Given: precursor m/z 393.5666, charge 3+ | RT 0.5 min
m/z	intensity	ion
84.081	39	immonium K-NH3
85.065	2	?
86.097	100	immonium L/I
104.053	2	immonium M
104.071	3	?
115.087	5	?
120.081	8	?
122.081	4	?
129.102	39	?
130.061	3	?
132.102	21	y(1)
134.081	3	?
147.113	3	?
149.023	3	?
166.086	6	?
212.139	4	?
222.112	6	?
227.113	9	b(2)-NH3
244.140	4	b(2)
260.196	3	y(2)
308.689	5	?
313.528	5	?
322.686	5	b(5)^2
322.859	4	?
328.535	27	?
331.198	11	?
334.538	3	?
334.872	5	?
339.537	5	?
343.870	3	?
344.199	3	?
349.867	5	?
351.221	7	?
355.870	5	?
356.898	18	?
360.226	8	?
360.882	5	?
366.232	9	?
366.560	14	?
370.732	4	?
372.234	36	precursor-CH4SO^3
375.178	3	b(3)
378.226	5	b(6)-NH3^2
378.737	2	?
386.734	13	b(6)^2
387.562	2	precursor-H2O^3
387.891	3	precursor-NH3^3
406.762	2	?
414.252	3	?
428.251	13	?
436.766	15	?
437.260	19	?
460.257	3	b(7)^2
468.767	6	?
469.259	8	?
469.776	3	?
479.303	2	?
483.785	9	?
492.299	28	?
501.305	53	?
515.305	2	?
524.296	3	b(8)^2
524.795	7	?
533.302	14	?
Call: SRMIRKM[Oxidation]KL (0.98)
Calculated mass: 1177.6788 Da
Precursor mass error: -0.7 ppm
Intensity explained: 38%
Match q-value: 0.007
From protein: Large ribosomal subunit protein eL18 (RPL18, Q07020)
Measured neutral mass: 1177.678 Da

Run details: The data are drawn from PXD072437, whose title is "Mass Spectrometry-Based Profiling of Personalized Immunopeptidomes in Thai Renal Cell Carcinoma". The sample was obtained from Homo sapiens. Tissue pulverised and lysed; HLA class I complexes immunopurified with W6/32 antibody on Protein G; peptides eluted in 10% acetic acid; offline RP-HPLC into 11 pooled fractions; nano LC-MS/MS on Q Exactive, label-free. Sample conditions: material: kidney tumour tissue; clinical group: renal cell carcinoma; extract: HLA class I immunopeptides (W6/32 immunoprecipitation); fraction: 1. Peptides analyzed as is, no protease digest. Instrument used: Q Exactive HF.